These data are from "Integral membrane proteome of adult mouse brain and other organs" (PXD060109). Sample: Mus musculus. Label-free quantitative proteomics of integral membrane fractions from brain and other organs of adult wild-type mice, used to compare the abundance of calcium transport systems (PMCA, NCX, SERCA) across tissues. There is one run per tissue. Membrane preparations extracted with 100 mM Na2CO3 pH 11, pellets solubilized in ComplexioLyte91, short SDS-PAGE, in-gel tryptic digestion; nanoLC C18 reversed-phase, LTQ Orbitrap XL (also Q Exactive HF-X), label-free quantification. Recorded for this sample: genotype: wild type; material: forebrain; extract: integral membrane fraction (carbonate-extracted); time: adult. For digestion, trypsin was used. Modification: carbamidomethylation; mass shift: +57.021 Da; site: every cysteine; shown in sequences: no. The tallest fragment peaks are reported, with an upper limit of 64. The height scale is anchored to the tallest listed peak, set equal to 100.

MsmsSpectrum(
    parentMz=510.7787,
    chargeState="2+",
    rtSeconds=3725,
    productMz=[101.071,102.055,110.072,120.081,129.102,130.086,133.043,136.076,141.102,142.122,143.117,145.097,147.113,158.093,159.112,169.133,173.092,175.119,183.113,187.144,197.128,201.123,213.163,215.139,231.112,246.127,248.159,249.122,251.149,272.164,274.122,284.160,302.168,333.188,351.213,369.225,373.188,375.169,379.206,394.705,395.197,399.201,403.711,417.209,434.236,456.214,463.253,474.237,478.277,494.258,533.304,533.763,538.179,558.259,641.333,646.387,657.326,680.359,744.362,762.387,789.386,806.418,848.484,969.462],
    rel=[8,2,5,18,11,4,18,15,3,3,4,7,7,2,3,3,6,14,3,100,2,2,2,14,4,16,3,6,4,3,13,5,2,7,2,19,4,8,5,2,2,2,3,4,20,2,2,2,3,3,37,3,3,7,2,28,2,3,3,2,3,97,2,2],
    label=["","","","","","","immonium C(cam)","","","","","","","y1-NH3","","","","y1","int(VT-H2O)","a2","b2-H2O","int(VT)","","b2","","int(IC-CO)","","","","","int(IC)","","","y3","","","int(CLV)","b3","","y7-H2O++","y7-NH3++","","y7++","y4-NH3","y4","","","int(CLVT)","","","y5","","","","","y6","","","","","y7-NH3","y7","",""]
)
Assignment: TICLVTGTR (0.99)
Modifications: only the fixed ones | Elemental formula: C42H77N13O14S | Theoretical neutral mass: 1019.5434 Da | Mass error: -0.5 ppm | Bond coverage: 6 of 8 | From protein: Protein FAM234B (Fam234b, Q8BYI8) | Residues: 224-232 | Protein's organism: Mus musculus | Precursor neutral mass: 1019.543 Da | Order not shown by the fragments: T1-I2, G7-T8